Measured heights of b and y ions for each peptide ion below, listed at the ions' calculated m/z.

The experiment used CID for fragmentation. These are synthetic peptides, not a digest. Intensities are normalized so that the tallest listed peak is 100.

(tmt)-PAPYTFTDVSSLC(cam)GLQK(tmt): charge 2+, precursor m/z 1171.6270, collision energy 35
376.276		11 <y1>
398.260		26 <b2>
495.313		2 <b3>
504.334		13 <y2>
617.418		4 <y3>
658.376		13 <b4>
674.440		17 <y4>
759.424		14 <b5>
834.471		26 <y5>
906.492		14 <b6>
947.555		14 <y6>
973.001		3 <y15^2+>
1007.540		11 <b7>
1008.519		4 <y16^2+>
1034.587		21 <y7>
1121.619		43 <y8>
1122.567		100 <b8>
1220.687		73 <y9>
1221.635		54 <b9>
1308.667		13 <b10>
1335.714		16 <y10>
1395.699		7 <b11>
1436.762		22 <y11>
1508.783		8 <b12>
1583.830		16 <y12>
1668.814		7 <b13>
1684.878		14 <y13>
1725.836		5 <b14>
1838.920		9 <b15>
1847.941		3 <y14>
1944.994		42 <y15>
1966.978		9 <b16>

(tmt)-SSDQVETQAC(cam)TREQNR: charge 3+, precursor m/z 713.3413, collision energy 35
289.162		4 <y2>
317.202		6 <b1>
351.686		2 <y5^2+>
402.210		4 <y6^2+>
404.234		5 <b2>
417.220		19 <y3>
482.225		2 <y7^2+>
517.743		9 <y8^2+>
519.261		89 <b3>
546.263		14 <y4>
581.773		3 <y9^2+>
632.297		56 <y10^2+>
647.320		55 <b4>
696.818		3 <y11^2+>
702.364		4 <y5>
746.388		49 <b5>
796.880		19 <b12^2+>
803.412		2 <y6>
810.381		100 <y13^2+>
861.402		43 <b13^2+>
867.895		8 <y14^2+>
875.431		61 <b6>
911.411		22 <y15^2+>
925.431		16 <b14^2+>
963.443		1 <y7>
976.478		11 <b7>
982.453		46 <b15^2+>
1104.537		5 <b8>
1175.574		5 <b9>
1335.605		2 <b10>

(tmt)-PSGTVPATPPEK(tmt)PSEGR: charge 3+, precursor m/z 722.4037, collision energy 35
232.140		8 <y2>
414.255		4 <b2>
448.215		2 <y4>
451.766		26 <y6^2+>
471.276		2 <b3>
516.288		3 <y7^2+>
545.268		16 <y5>
564.814		9 <y8^2+>
572.324		17 <b4>
613.341		100 <y9^2+>
663.864		14 <y10^2+>
671.393		74 <b5>
699.383		1 <y11^2+>
747.909		37 <y12^2+>
768.445		3 <b6>
797.444		6 <y13^2+>
810.972		15 <b12^2+>
839.482		15 <b7>
847.967		3 <y14^2+>
876.478		6 <y15^2+>
902.526		6 <y6>
919.994		3 <y16^2+>
940.530		42 <b8>
967.535		37 <b15^2+>
996.046		12 <b16^2+>
1031.568		2 <y7>
1128.621		17 <y8>
1225.674		28 <y9>
1263.678		7 <b11>
1326.721		2 <y10>
1494.811		9 <y12>

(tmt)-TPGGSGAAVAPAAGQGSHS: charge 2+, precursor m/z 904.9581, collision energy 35
331.218		16 <b1>
387.162		9 <y4>
428.271		1 <b2>
441.707		4 <y10^2+>
485.292		2 <b3>
491.241		2 <y11^2+>
515.221		3 <y5>
526.760		2 <y12^2+>
542.314		5 <b4>
572.242		11 <y6>
590.789		4 <y14^2+>
629.346		5 <b5>
643.279		9 <y7>
662.816		2 <y16^2+>
686.367		8 <b6>
691.326		5 <y17^2+>
714.317		8 <y8>
739.853		14 <y18^2+>
757.404		16 <b7>
811.369		54 <y9>
828.441		35 <b8>
852.437		100 <b18^2+>
882.406		47 <y10>
927.510		52 <b9>
981.475		8 <y11>
998.547		72 <b10>
1052.512		13 <y12>
1095.600		4 <b11>
1123.549		1 <y13>
1166.637		10 <b12>
1180.571		4 <y14>
1237.674		21 <b13>
1267.603		4 <y15>
1294.695		7 <b14>
1324.624		1 <y16>
1422.754		13 <b15>
1478.698		21 <y18>
1479.775		19 <b16>
1566.807		14 <b17>

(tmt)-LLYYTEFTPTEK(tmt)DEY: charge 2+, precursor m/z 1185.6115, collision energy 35
343.254		8 <b1>
456.338		36 <b2>
555.779		1 <y7^2+>
619.402		55 <b3>
782.465		37 <b4>
783.409		70 <y4>
794.883		1 <y11^2+>
883.513		25 <b5>
912.451		12 <y5>
957.946		5 <y13^2+>
973.040		2 <b12^2+>
1012.555		42 <b6>
1013.499		51 <y6>
1014.488		18 <y14^2+>
1110.552		100 <y7>
1159.624		44 <b7>
1211.599		24 <y8>
1260.671		44 <b8>
1358.668		24 <y9>
1487.710		16 <y10>
1587.814		4 <b11>
1588.758		27 <y11>
1751.821		11 <y12>
1914.885		7 <y13>

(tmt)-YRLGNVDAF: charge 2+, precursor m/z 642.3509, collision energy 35
417.245		2 <b5^2+>
466.779		2 <b6^2+>
524.293		100 <b7^2+>
559.811		9 <b8^2+>
891.468		1 <y8>
932.552		1 <b6>
1047.578		1 <b7>

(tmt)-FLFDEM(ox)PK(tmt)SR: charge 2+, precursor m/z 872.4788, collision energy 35
637.391		12 <b3>
716.462		25 <y4>
752.418		100 <b4>
785.423		12 <b9^2+>
881.461		12 <b5>
992.540		50 <y6>
1254.635		12 <y8>

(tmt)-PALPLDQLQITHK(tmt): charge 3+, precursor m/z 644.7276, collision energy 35
257.171		15 <y2^2+>
307.695		16 <y3^2+>
327.223		4 <b1>
364.237		9 <y4^2+>
376.276		51 <y1>
398.260		10 <b2>
428.266		5 <y5^2+>
484.808		11 <y6^2+>
511.344		100 <b3>
513.335		76 <y2>
548.837		19 <y7^2+>
606.351		5 <y8^2+>
608.397		2 <b4>
614.382		98 <y3>
711.419		18 <y10^2+>
721.481		28 <b5>
727.466		42 <y4>
778.954		10 <b12^2+>
803.480		1 <y12^2+>
836.508		47 <b6>
855.525		21 <y5>
964.567		44 <b7>
968.609		4 <y6>
1077.651		20 <b8>
1205.709		13 <b9>
1318.793		6 <b10>
1419.841		5 <b11>
1421.831		2 <y10>

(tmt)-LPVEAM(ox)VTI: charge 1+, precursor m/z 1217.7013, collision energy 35
343.254		4 <b1>
440.307		2 <b2>
539.375		11 <b3>
668.418		40 <b4>
739.455		39 <b5>
875.454		49 <y8>
886.491		46 <b6>
985.559		100 <b7>
1086.607		67 <b8>

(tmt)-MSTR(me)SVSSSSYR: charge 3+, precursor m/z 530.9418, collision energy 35
169.595		1 <y2^2+>
175.119		29 <y1>
256.627		2 <y4^2+>
300.143		1 <y5^2+>
338.182		10 <y2>
343.659		2 <y6^2+>
360.207		66 <b4^2+>
361.211		19 <b1>
393.193		4 <y7^2+>
403.723		19 <b5^2+>
425.214		15 <y3>
436.709		3 <y8^2+>
448.243		20 <b2>
453.257		10 <b6^2+>
496.773		15 <b7^2+>
512.246		64 <y4>
521.767		81 <y9^2+>
540.289		1 <b8^2+>
549.290		18 <b3>
572.291		8 <y10^2+>
583.805		18 <b9^2+>
599.278		39 <y5>
615.807		25 <y11^2+>
627.321		91 <b10^2+>
686.310		86 <y6>
708.853		100 <b11^2+>
719.407		77 <b4>
785.379		18 <y7>
872.411		33 <y8>
1253.636		3 <b10>

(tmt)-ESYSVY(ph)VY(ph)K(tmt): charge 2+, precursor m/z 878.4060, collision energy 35
359.213		38 <b1>
376.276		40 <y1>
446.245		37 <b2>
481.205		2 <y4^2+>
530.740		1 <y5^2+>
574.256		3 <y6^2+>
609.308		90 <b3>
619.305		26 <y2>
655.787		3 <y7^2+>
696.340		45 <b4>
699.303		1 <y8^2+>
718.374		34 <y3>
795.409		69 <b5>
961.403		100 <y4>
1038.438		24 <b6>
1060.472		28 <y5>
1137.507		17 <b7>
1147.504		84 <y6>
1310.567		20 <y7>
1380.536		32 <b8>
1397.599		31 <y8>